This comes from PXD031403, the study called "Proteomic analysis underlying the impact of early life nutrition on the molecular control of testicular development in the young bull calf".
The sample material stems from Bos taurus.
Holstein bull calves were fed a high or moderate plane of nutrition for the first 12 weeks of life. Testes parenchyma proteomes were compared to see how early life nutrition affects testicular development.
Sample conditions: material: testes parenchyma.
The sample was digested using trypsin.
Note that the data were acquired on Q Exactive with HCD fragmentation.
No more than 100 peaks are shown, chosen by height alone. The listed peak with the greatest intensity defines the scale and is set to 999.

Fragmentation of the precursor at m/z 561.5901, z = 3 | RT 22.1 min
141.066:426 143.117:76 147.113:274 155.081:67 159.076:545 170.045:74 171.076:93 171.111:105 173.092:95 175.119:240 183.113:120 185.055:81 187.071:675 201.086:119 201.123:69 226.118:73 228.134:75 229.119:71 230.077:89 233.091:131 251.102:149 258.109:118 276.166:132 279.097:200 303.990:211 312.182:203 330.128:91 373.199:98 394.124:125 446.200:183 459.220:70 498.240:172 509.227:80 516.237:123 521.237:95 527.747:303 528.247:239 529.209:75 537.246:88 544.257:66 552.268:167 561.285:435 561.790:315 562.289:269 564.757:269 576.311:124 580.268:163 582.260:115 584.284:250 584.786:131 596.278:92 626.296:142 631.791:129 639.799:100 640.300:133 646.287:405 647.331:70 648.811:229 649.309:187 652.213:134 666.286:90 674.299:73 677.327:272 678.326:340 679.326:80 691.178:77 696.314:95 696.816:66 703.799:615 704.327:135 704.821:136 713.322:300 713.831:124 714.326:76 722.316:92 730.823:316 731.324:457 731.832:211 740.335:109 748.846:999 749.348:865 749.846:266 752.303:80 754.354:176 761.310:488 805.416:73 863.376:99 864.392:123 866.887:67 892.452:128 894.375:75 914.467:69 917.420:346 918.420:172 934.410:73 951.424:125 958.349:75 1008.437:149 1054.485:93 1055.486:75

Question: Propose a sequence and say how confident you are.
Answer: GEAEELHYQQGEHR
Posterior probability: 99%
Next best: nothing close

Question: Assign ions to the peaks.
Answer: a2 at 159.076, y1 at 175.119, b2 at 187.071, b3 at 258.109, y2 at 312.182, int EAE at 330.128, y7++ at 459.220, y4 at 498.240, y8++ at 527.747, y8++ iso1 at 528.247, y9++ at 584.284, y9++ iso1 at 584.786, y5 at 626.296, y10-H2O++ at 639.799, y10-NH3++ at 640.300, y10++ at 648.811, y10++ iso1 at 649.309, y11-H2O++ at 704.327, y11-NH3++ at 704.821, y11++ at 713.322, y12-NH3++ at 740.335, y12++ at 748.846, y12++ iso1 at 749.348, y12++ iso2 at 749.846, y6 at 754.354, y7 at 917.420, y7 iso1 at 918.420, y8 at 1054.485, y8 iso1 at 1055.486

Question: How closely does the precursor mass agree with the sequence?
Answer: m/z calculated: 561.5888. Resulting error: +2.4 ppm.

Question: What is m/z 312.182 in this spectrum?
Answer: m/z 312.182: y2, the last 2 residues (HR), charge 1+.

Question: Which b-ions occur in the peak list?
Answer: b2 and b3.